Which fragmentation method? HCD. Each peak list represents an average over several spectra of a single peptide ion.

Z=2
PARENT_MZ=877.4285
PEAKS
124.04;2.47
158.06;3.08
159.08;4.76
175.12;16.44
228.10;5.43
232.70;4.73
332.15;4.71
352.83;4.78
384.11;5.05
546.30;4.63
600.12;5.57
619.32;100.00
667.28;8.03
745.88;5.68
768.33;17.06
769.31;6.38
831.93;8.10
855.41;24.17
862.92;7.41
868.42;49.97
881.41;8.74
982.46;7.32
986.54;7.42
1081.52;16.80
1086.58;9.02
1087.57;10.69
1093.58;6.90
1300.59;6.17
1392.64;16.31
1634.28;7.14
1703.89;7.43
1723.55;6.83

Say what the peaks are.
175.12 y1, 667.28 y6, 768.33 y7, 881.41 y8, 982.46 y9, 1081.52 y10, 619.32 y11++, 159.08 b2, 1087.57 b11, 332.15 y3-NH3, 1392.64 y13-NH3, 228.10 b3-H2O, 868.42 precursor-H2O++

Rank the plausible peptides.
SASVGDRVTITC(+57.02)SASSR, 0.99